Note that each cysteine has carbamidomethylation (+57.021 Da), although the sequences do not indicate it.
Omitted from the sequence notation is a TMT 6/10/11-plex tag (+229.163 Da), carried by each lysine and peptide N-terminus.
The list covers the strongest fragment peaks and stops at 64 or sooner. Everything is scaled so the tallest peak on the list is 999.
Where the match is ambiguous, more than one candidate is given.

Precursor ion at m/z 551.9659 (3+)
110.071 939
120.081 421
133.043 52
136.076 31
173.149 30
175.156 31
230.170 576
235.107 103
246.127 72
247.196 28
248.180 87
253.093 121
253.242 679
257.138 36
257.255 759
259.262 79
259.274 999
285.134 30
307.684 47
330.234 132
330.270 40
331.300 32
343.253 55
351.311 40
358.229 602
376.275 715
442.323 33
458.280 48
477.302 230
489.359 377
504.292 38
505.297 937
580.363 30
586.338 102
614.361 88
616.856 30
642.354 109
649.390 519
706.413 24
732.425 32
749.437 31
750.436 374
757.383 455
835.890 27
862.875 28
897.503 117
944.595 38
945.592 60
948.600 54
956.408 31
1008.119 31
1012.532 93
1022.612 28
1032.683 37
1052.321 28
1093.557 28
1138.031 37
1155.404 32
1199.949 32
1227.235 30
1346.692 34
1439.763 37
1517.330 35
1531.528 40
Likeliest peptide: QFHDFTCIK (secure, 99%)
Mods: only the fixed ones | Molecular formula: C70[13C]8H118N16[15N]2O19S | Precursor mass error: +0.5 ppm | Bonds covered: 8 of 8 | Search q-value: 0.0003 | Protein match: Metalloendopeptidase (MGAL_10B084857, A0A8B6CW19) | Protein positions: 24-32 | Protein's organism: Mytilus galloprovincialis | Observed mass: 1652.876 Da
Fragment assignments: imm. H = 110.071, imm. F = 120.081, imm. C(cam) = 133.043, cleaved tag = 230.170, internal-HD = 253.093, internal-FH-CO = 257.138, internal-FH = 285.134, a1 = 330.234, b1 = 358.229, y1 = 376.275, a2 = 477.302, y2 = 489.359, b2 = 505.297, a3 = 614.361, b3 = 642.354, y3 = 649.390, y4-H2O = 732.425, y4 = 750.436, b4 = 757.383, y5 = 897.503, y6 = 1012.532

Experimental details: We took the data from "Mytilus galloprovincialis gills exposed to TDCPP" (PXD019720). The analysed material came from Mytilus galloprovincialis. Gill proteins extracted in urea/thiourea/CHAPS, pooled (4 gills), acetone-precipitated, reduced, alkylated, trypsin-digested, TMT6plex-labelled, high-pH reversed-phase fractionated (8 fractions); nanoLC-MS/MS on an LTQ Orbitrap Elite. Experimental condition: run type: fraction series; material: gills; mixed conditions: control, solvent control (acetone) and TDCPP 10 µg/L at 7 and 28 days; extract: high pH reversed-phase peptide fraction; fraction: fraction 6. Protease for the digest: trypsin. Instrument used: LTQ Orbitrap Elite.